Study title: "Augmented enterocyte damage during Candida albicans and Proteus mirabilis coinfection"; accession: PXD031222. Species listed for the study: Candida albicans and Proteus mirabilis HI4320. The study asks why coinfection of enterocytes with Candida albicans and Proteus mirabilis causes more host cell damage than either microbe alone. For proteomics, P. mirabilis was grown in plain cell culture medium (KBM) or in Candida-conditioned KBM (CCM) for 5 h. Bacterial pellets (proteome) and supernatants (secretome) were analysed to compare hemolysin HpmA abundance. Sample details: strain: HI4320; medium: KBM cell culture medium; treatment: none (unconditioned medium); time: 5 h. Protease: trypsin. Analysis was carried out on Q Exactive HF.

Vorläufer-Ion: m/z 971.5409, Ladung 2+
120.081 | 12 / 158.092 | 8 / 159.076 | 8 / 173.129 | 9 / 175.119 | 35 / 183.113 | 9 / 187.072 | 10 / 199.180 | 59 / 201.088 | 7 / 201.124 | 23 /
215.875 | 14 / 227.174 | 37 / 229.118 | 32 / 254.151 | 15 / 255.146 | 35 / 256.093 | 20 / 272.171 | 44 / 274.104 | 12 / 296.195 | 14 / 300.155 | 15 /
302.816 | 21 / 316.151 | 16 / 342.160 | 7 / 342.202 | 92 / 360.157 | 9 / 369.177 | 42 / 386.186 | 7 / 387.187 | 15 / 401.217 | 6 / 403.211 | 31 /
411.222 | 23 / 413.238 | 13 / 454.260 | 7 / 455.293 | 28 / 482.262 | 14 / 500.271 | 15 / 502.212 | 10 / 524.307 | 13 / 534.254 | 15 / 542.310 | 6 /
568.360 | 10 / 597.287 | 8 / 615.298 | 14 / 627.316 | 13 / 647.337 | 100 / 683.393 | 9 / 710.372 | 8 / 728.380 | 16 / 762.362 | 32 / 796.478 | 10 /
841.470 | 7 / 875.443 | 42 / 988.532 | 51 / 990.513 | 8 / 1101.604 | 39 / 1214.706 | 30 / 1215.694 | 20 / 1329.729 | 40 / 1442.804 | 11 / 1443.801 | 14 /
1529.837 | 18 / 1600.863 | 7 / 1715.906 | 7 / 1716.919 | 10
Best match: LLDASIDLLLLDIMMPR
ID confidence: confident, 99%
Modifications: none
Formula: C87H152N20O25S2
Monoisotopic mass: 1941.0679 Da
Precursor mass error: -0.3 ppm
Matched intensity: 77%
Cleavages seen: 15 of 16
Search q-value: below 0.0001
Organism: Proteus mirabilis
Observed mass: 1941.067 Da
Marked peaks: y1-NH3+ 158.092; int(AS) 159.076; int(SI-CO) 173.129; y1+ 175.119; int(SI-H2O) 183.113; int(DA) 187.072; a2+ 199.180; int(SI) 201.124; b2+ 227.174; int(LD) 229.118; y2-NH3+ 255.146; int(DAS-H2O) 256.093; y2+ 272.171; int(DAS) 274.104; int(LDA) 300.155; int(SID) 316.151; b3+ 342.202; int(DIM) 360.157; y3-NH3+ 386.186; int(LDAS) 387.187; y3+ 403.211; b4+ 413.238; b5-H2O+ 482.262; b5+ 500.271; y4+ 534.254; y9-H2O++ 542.310; y5+ 647.337; b7-H2O+ 710.372; b7+ 728.380; y6+ 762.362; b8+ 841.470; y7+ 875.443; y8+ 988.532; y9+ 1101.604; y10+ 1214.706; y11+ 1329.729; y12+ 1442.804; y12+ 13C 1443.801; y13+ 1529.837; y14+ 1600.863; y15+ 1715.906; y15+ 13C 1716.919